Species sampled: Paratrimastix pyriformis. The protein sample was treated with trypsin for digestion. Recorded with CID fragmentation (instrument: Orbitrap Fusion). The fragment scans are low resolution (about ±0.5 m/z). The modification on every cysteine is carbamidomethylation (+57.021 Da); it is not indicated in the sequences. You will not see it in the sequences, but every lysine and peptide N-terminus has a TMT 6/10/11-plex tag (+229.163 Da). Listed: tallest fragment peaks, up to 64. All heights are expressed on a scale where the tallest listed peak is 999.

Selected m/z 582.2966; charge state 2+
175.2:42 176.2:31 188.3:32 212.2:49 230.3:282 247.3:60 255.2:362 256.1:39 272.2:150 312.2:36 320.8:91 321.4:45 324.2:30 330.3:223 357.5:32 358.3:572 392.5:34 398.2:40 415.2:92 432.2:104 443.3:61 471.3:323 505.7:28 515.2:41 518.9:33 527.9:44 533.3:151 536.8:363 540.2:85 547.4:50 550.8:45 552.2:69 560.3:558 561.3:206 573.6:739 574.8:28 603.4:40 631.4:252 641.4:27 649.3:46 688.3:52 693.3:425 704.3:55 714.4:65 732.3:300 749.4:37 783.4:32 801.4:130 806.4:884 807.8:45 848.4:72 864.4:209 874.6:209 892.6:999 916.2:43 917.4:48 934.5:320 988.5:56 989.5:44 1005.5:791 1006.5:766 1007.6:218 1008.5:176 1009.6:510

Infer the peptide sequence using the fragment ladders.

The 2+ precursor at m/z 582.2966 corresponds to a neutral mass of 1162.579 Da.

Reading the y ions from the C-terminus, with water plus a proton (19.018) as the start:
y1 175.2: +156.2 = R
y2 272.2: +97.0 = P
y3 432.2: +160.0 = C(+57.02)
y4 533.3: +101.1 = T
y5 693.3: +160.0 = C(+57.02)
y6 806.4: +113.1 = L/I
MH+ exceeds the last y ion by 357.2, corresponding to Q with the terminal +229.16

Reading from the N-terminal end, the b series starts at a proton (1.007):
b1 358.3: +357.3 = Q with the terminal +229.16
b2 471.3: +113.0 = L/I
b3 631.4: +160.1 = C(+57.02)
b4 732.3: +100.9 = T
b5 892.6: +160.3 = C(+57.02)
b6 989.5: +96.9 = P
Step from the final b ion to the whole peptide (MH+ - H2O): 156.1 = R

The peptide in the match is QLCTCPR, at 1162.579 Da by calculation. These steps cannot tell L from I.

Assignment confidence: 99%
Fragment assignments:
y1: 175.2
y2-17: 255.2
y2: 272.2
a1: 330.3
b1: 358.3
y3-17: 415.2
y3: 432.2
a2: 443.3
b2: 471.3
y4-18: 515.2
y4: 533.3
p-18^2: 573.6
a3: 603.4
b3: 631.4
y5: 693.3
b4-18: 714.4
b4: 732.3
y6: 806.4
a5: 864.4
b5: 892.6
b6: 989.5